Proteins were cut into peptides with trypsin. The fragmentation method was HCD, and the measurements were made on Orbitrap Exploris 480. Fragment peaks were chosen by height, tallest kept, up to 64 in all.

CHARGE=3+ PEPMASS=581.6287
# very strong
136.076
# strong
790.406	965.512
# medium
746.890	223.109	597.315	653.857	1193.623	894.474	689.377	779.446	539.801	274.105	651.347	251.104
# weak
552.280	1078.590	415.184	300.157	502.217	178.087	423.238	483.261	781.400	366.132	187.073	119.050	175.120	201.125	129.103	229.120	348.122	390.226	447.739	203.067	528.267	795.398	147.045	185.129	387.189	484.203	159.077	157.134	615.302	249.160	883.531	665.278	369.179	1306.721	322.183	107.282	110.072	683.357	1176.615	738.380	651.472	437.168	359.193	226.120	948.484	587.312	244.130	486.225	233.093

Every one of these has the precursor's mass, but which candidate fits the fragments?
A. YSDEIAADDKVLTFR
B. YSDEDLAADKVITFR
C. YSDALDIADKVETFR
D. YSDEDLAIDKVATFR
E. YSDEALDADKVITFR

The peptide is YSDALDIADKVETFR (C). Matched fragment ions of the b and y series: 8 for A, 8 for B, 22 for C, 8 for D and 8 for E.

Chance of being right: 99%
Matched peaks: 175.120 (y1); 423.238 (y3); 552.280 (y4); 651.347 (y5); 779.446 (y6); 390.226 (y6 2+); 894.474 (y7); 447.739 (y7 2+); 965.512 (y8); 483.261 (y8 2+); 1078.590 (y9); 539.801 (y9 2+); 1193.623 (y10); 597.315 (y10 2+); 653.857 (y11 2+); 689.377 (y12 2+); 746.890 (y13 2+); 790.406 (y14 2+); 251.104 (b2); 366.132 (b3); 437.168 (b4); 665.278 (b6); 948.484 (y8-NH3); 738.380 (y13-NH3 2+); 781.400 (y14-H2O 2+); 233.093 (b2-H2O); 348.122 (b3-H2O); 223.109 (a2); 157.134 (internal AL-CO); 159.077 (internal DA-CO); 185.129 (internal AL); 187.073 (internal DA); 201.125 (internal LD-CO); 203.067 (internal SD); 229.120 (internal LD); 244.130 (internal DK); 274.105 (internal SDA); 300.157 (internal DAL); 387.189 (internal SDAL); 415.184 (internal DALD); 136.076 (immonium Y)